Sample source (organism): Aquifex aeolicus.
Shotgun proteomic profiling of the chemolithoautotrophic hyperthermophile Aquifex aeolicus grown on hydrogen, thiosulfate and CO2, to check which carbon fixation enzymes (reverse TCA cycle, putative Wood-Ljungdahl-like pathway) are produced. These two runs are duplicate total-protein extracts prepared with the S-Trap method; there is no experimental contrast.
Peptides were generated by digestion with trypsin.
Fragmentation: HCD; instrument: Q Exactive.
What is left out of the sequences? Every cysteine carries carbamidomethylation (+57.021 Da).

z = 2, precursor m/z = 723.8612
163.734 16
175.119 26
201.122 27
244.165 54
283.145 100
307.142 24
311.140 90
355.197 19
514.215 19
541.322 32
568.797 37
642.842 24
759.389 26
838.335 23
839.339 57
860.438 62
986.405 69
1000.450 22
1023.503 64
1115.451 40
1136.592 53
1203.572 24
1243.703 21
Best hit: YFLYTEKEEPK (almost certain)
Calculated mass: 1445.7078 Da | Precursor error: -0.0 ppm | Share of listed intensity explained: 54% | Bonds covered: 5 of 10 | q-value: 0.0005 | From protein: Proline--tRNA ligase (proS, O66690) | Protein positions: 6-16 | Measured neutral mass: 1445.708 Da | Order taken from the database: Y1-F2, E6-E9, P10-K11
Fragment matches:
163.734 16 n/a
175.119 26 n/a
201.122 27 n/a
244.165 54 y2
283.145 100 a2
307.142 24 n/a
311.140 90 b2
355.197 19 y3-H2O
514.215 19 n/a
541.322 32 n/a
568.797 37 y9++
642.842 24 n/a
759.389 26 y6
838.335 23 n/a
839.339 57 n/a
860.438 62 y7
986.405 69 n/a
1000.450 22 n/a
1023.503 64 y8
1115.451 40 n/a
1136.592 53 y9
1203.572 24 n/a
1243.703 21 n/a